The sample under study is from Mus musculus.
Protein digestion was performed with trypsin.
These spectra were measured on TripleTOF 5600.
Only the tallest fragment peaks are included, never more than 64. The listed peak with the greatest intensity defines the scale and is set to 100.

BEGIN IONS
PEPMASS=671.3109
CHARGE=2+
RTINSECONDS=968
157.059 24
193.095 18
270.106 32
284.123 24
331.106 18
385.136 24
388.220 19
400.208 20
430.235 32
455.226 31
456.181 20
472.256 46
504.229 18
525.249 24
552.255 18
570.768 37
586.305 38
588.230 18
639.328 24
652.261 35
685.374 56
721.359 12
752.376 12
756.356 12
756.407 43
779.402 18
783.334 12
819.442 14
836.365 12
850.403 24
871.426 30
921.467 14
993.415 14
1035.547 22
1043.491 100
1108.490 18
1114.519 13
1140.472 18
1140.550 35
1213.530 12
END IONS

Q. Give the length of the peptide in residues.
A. 13 residues in total.

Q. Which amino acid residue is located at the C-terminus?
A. R = arginine.

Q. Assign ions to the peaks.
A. 472.26 (y4); 586.31 (y5 +N); 685.37 (y6 +V); 756.41 (y7 +A); 871.43 (y8 +D); 1043.49 (y10 +GD); 1140.55 (y11 +P); 570.77 (y11²⁺); 455.23 (y4-NH3); 456.18 (int(PGDDA))

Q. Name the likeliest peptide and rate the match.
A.
1. NSPGDDAVNPAER - confident

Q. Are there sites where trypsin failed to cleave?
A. No.

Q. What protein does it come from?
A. Adam6 protein (Adam6a, Q32NZ3), residues 309 to 321.